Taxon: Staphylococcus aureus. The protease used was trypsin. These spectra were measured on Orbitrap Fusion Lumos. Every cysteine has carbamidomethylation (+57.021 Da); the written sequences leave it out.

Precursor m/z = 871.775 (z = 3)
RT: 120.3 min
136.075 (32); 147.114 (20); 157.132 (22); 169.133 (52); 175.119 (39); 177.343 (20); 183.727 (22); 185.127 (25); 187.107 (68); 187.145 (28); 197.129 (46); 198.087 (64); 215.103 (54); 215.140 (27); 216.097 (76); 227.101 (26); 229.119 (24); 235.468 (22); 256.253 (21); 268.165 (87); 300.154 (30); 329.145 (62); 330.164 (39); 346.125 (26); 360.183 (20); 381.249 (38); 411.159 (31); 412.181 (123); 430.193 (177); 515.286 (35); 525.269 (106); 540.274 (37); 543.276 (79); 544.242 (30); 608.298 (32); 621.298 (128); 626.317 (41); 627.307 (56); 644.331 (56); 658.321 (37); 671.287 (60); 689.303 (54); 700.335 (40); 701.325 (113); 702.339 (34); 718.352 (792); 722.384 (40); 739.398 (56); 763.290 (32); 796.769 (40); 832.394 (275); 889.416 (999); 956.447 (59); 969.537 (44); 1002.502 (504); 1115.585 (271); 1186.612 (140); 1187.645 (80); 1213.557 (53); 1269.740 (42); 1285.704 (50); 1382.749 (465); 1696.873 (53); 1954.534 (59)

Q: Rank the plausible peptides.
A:
1. DVNTLTIDTEEPVALIGNPPYGER, 99%

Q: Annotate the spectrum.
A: 175.119 y1+; 621.298 y5+; 718.352 y6+; 832.394 y7+; 889.416 y8+; 1002.502 y9+; 1115.585 y10+; 1186.612 y11+; 1285.704 y12+; 1382.749 y13+; 215.103 b2+; 329.145 b3+; 430.193 b4+; 543.276 b5+; 644.331 b6+; 700.335 y6-H2O+; 701.325 y6-NH3+; 412.181 b4-H2O+; 525.269 b5-H2O+; 626.317 b6-H2O+; 627.307 b6-NH3+; 739.398 b7-H2O+; 956.447 b9-NH3+; 1213.557 b11-H2O+; 187.107 a2+; 515.286 a5+; 157.132 internal AL-CO; 169.133 internal PV-CO; 185.127 internal AL; 187.145 internal TL-CO; 197.129 internal PV; 198.087 internal NT-H2O; 215.140 internal TL; 216.097 internal NT; 227.101 internal EP; 229.119 internal ID; 268.165 internal PVA; 330.164 internal TID; 346.125 internal DTE; 381.249 internal PVAL; 544.242 internal PPYGE; 136.075 immonium Y

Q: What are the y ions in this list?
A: y1, y5, y6, y7, y8, y9, y10, y11, y12 and y13.

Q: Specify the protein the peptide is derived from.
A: RNA methyltransferase (QU38_13645, A0AA40MIE7), residues 285 to 308; it is shared, with other genes numbering 8.

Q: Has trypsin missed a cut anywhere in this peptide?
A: None were missed.

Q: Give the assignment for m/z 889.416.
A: m/z 889.416 = y8+; the last 8 residues (GNPPYGER), charge 1+.